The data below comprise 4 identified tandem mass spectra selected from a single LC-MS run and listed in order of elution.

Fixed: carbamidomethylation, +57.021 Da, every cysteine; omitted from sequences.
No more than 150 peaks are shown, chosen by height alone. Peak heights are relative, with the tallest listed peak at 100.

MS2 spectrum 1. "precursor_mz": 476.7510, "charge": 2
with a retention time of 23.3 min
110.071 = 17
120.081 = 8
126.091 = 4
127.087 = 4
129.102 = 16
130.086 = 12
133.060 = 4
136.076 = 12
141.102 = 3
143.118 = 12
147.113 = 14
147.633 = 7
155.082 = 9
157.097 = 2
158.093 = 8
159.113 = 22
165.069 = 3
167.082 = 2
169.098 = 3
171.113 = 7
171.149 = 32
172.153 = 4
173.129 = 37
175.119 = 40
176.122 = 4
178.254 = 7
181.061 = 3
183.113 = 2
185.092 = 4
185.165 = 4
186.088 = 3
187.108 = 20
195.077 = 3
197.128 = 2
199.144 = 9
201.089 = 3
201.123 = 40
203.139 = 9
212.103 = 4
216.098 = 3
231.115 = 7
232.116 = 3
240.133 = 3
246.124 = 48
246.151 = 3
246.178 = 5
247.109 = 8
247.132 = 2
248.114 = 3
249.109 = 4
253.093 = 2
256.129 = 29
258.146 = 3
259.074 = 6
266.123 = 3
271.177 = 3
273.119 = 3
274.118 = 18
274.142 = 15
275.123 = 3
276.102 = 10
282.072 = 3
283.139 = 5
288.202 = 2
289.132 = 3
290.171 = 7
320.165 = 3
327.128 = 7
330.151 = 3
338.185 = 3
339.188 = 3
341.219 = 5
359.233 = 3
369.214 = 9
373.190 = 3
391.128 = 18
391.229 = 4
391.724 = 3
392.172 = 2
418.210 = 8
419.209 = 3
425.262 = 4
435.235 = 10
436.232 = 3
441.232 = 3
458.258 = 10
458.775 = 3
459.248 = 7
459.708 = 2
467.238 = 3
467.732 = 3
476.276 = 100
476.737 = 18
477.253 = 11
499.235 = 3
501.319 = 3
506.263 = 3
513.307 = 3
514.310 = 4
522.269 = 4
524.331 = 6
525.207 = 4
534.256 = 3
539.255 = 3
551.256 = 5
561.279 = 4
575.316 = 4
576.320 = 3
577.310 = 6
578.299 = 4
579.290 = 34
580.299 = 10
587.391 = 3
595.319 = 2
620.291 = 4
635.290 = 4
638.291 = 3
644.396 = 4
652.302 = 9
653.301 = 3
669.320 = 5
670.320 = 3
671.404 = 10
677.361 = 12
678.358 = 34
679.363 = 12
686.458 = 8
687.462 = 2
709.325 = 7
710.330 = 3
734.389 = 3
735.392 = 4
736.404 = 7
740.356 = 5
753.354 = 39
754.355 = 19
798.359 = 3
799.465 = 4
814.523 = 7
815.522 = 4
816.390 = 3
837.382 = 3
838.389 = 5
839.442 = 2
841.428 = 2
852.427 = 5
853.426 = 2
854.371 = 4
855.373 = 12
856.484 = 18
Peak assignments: 175.119: y1, 551.256: y4, 652.302: y5, 753.354: y6, 852.427: y7, 199.144: b2, 158.093: y1-NH3, 273.119: y2-NH3, 171.149: a2, 467.238: p-H2O^2, 467.732: p-NH3^2, 120.081: imm(F), 172.153: a2 iso1, 176.122: y1 iso1, 653.301: y5 iso1, 754.355: y6 iso1, 853.426: y7 iso1
Peptide call: VVTTNFDR as its M+1 isotope
Posterior probability: 0.98

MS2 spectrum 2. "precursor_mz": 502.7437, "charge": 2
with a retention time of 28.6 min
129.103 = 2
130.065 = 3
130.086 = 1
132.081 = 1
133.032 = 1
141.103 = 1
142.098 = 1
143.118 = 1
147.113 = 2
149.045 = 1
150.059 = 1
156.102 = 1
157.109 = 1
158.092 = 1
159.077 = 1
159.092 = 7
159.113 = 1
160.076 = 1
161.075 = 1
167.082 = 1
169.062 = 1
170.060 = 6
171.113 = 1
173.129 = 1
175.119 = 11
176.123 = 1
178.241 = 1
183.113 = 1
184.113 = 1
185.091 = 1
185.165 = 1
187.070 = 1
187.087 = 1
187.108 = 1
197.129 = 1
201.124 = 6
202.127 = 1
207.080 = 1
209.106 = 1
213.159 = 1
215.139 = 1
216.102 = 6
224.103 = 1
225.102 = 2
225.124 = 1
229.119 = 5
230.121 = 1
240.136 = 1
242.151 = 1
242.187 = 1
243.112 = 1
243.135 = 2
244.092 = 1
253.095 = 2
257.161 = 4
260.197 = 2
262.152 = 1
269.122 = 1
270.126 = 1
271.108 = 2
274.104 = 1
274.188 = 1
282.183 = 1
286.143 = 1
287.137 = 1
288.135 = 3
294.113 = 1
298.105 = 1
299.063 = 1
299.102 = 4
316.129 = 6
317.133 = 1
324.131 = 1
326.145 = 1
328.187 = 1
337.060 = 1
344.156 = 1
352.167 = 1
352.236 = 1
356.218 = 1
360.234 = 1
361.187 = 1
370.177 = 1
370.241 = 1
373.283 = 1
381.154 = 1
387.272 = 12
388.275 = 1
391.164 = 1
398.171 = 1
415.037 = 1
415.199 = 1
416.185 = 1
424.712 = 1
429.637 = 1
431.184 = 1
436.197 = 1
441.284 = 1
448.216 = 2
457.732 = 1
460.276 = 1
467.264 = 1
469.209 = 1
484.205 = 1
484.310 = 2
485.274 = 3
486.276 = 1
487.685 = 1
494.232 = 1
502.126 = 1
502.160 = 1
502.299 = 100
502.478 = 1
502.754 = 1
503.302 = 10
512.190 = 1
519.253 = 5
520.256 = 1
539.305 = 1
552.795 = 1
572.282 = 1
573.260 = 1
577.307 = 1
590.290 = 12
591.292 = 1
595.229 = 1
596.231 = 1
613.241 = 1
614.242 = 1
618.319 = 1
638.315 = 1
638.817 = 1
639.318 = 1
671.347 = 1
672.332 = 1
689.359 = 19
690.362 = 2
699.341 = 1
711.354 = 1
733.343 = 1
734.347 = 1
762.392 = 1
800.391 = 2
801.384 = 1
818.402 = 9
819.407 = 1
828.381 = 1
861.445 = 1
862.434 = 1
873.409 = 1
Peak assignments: 175.119: y1, 361.187: y3, 448.216: y4, 519.253: y5, 590.290: y6, 689.359: y7, 818.402: y8, 316.129: b2, 415.199: b3, 157.109: y1-H2O, 158.092: y1-NH3, 287.137: y2-NH3, 344.156: y3-NH3, 572.282: y6-H2O, 573.260: y6-NH3, 671.347: y7-H2O, 672.332: y7-NH3, 800.391: y8-H2O, 288.135: a2, 494.232: p-NH3^2, 143.118: int. VA-CO, 159.077: int. AS, 169.062: int. GE-H2O, 171.113: int. VA, 187.070: int. GE, 201.124: int. EV-CO, 229.119: int. EV, 242.151: int. VAA, 274.104: int. SGE, 159.092: imm(W), 176.123: y1 iso1, 202.127: int. EV-CO iso1, 230.121: int. EV iso1, 317.133: b2 iso1, 520.256: y5 iso1, 591.292: y6 iso1, 690.362: y7 iso1, 819.407: y8 iso1
Peptide call: WEVAASGER
Posterior probability: 0.99

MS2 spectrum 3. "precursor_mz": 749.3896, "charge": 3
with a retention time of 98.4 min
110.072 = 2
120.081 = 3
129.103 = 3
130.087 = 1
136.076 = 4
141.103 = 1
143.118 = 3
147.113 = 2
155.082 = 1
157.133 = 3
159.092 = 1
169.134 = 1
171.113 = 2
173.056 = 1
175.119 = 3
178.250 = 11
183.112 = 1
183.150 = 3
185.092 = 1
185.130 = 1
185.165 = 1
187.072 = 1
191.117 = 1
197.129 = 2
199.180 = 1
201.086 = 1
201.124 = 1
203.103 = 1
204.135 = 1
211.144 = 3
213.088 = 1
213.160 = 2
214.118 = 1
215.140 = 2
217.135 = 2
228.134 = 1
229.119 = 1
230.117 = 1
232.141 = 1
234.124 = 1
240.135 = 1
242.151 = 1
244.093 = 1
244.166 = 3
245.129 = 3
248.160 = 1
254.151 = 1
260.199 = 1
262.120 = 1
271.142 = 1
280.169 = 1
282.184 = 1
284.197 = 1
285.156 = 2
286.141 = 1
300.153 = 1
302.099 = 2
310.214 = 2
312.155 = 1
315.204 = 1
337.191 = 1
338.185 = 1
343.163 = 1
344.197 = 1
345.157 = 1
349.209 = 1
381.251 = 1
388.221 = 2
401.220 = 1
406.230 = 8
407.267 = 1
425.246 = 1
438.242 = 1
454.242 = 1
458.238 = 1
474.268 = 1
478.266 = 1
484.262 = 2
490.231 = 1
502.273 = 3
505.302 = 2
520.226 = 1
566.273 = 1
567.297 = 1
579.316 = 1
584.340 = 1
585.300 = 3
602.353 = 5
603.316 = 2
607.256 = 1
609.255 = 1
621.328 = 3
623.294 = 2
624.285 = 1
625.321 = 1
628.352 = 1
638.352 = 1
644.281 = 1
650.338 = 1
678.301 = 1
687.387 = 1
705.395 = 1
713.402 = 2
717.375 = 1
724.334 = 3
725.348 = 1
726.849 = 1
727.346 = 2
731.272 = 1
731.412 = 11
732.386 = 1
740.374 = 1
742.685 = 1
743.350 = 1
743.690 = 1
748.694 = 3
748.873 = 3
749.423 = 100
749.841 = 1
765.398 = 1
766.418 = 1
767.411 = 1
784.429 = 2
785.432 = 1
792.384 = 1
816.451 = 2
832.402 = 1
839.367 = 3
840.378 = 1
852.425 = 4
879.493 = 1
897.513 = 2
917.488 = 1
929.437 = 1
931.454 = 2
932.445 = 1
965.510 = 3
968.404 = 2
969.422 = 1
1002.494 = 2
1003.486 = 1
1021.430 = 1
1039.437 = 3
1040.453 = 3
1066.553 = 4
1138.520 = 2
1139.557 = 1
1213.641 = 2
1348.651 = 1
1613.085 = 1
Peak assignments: 175.119: y1, 232.141: y2, 566.273: y5, 623.294: y6, 312.155: y6^2, 724.334: y7, 839.367: y8, 968.404: y9, 1039.437: y10, 520.226: y10^2, 1138.520: y11, 1348.651: y13, 230.117: b2, 784.429: b7, 897.513: b8, 1021.430: y10-H2O, 213.088: b2-NH3, 766.418: b7-H2O, 767.411: b7-NH3, 879.493: b8-H2O, 315.204: a3, 136.076: imm(Y), 785.432: b7 iso1, 840.378: y8 iso1
Peptide call: QTLQELAIPLVAEDTGGNYGR as its M+1 isotope
Posterior probability: 0.99

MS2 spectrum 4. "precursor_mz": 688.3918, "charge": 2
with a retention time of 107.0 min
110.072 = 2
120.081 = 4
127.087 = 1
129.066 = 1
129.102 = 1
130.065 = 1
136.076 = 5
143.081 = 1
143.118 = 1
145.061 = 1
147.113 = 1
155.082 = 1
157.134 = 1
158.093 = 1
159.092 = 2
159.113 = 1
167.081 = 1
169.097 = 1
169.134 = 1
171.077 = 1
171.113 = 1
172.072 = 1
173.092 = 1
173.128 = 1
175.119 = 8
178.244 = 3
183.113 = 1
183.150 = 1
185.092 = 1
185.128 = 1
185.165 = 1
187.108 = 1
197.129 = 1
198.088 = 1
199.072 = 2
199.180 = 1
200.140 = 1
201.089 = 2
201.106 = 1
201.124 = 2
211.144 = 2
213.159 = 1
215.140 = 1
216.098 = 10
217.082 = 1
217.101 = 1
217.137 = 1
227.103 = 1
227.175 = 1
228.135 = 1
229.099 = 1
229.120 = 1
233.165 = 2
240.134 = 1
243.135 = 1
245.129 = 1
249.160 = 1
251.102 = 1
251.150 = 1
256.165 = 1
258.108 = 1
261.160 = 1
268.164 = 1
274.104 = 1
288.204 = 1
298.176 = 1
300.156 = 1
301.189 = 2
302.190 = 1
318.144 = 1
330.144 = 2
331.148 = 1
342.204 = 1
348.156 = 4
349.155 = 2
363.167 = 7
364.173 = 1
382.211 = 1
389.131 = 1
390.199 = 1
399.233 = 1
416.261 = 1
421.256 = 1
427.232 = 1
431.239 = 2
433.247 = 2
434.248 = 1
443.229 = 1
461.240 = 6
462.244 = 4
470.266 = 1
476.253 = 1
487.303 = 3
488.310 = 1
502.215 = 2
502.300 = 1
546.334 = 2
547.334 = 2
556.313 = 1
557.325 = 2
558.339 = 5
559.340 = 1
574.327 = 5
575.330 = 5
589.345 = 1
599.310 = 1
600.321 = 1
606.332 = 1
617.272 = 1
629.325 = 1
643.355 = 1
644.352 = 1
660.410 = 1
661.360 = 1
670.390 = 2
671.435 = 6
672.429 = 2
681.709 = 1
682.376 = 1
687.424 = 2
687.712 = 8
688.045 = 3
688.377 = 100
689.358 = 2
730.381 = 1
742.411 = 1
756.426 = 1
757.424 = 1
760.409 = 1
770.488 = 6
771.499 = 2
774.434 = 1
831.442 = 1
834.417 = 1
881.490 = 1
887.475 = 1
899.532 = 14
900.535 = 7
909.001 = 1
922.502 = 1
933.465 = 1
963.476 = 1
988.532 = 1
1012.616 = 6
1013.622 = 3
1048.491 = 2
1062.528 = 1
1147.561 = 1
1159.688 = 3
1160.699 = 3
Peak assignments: 175.119: y1, 288.204: y2, 416.261: y3, 487.303: y4, 558.339: y5, 770.488: y7, 899.532: y8, 1012.616: y9, 1159.688: y10, 216.098: b2, 363.167: b3, 476.253: b4, 158.093: y1-NH3, 399.233: y3-NH3, 198.088: b2-H2O, 199.072: b2-NH3, 256.165: int. LAA, 342.204: int. IEV, 120.081: imm(F), 217.101: b2 iso1, 364.173: b3 iso1, 488.310: y4 iso1, 559.340: y5 iso1, 771.499: y7 iso1, 900.535: y8 iso1, 1013.622: y9 iso1, 1160.699: y10 iso1
Peptide call: TNFIEVLAAQLR as its M+1 isotope
Posterior probability: 0.99

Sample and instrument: Sample species: Moorella thermoacetica ATCC 39073. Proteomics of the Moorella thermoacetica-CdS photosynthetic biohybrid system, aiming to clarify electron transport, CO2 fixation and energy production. Sample details: strain: ATCC 39073. Protein digestion was performed with trypsin. Note that the data were acquired on Orbitrap Fusion Lumos with HCD fragmentation.